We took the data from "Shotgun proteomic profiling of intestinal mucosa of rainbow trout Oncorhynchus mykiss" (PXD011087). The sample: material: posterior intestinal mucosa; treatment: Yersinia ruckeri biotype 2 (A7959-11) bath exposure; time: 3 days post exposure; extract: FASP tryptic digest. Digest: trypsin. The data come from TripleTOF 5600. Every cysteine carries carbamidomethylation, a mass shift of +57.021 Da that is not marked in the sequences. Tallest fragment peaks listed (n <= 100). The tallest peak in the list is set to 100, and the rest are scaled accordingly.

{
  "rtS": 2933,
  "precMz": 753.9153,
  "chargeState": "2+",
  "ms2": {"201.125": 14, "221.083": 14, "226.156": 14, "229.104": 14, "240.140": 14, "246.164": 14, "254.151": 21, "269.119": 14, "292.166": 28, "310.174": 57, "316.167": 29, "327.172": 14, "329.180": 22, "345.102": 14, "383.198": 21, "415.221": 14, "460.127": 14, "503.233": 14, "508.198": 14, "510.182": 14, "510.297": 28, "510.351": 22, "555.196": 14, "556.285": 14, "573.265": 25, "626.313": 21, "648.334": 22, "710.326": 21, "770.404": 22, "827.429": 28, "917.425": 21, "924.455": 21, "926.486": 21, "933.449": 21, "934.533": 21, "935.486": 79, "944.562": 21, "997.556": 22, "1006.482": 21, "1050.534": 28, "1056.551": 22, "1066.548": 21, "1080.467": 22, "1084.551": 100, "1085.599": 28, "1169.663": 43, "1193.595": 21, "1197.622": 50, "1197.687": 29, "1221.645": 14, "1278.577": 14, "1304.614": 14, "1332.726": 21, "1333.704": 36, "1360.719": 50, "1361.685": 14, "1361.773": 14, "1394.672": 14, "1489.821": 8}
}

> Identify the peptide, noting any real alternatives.
1. ELLREEGVASLYK | very high

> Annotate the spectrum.
y2 (310.174), y4 (510.297), b6 (770.404), b7 (827.429), b8 (926.486), b10 (1084.551), b12 (1360.719), y2-18 (292.166), b10-18 (1066.548)

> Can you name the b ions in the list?
b6, b7, b8, b10 and b12.

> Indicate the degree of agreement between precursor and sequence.
Referenced to the computed m/z of 753.9118, the error is +4.7 ppm.

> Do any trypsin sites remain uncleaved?
1, C-terminal to R4.

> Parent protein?
Mitochondrial carnitine/acylcarnitine carrier protein (slc25a20, A0A060W756), residues 254 to 266.